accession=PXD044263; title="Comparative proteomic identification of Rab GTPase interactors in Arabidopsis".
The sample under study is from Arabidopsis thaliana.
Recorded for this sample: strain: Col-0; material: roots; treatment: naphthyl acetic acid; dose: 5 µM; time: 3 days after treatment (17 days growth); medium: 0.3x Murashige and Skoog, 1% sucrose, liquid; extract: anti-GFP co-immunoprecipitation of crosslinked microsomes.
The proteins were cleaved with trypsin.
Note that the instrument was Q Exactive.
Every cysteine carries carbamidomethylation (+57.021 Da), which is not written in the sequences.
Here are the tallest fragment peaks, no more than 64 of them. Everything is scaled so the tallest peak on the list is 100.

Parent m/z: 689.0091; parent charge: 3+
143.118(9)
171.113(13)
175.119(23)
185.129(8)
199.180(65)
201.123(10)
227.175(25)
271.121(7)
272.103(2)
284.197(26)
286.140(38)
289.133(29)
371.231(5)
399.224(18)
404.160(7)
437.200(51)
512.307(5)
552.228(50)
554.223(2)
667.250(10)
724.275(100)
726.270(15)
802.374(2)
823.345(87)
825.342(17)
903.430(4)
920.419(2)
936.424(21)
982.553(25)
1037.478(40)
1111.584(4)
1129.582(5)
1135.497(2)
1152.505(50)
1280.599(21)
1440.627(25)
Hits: {"ILGLDICKDTIVGDDMMR": 0.99}
Modified residues: only the fixed ones; Theoretical neutral mass: 2064.0054 Da; Precursor error: +0.0 ppm; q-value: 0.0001; Measured neutral mass: 2064.005 Da; Residues whose order the peaks leave open: L4-D5
Explained peaks:
- 175.119: y1
- 437.200: y3
- 552.228: y4
- 667.250: y5
- 724.275: y6
- 823.345: y7
- 936.424: y8
- 1037.478: y9
- 1152.505: y10
- 1280.599: y11
- 1440.627: y12
- 227.175: b2
- 284.197: b3
- 512.307: b5
- 1129.582: b10
- 289.133: y2-17
- 1111.584: b10-18
- 199.180: a2
- 143.118: int LG-28
- 171.113: int LG
- 286.140: int GLD
- 371.231: int TIVG
- 399.224: int LGLD
- 404.160: int CKD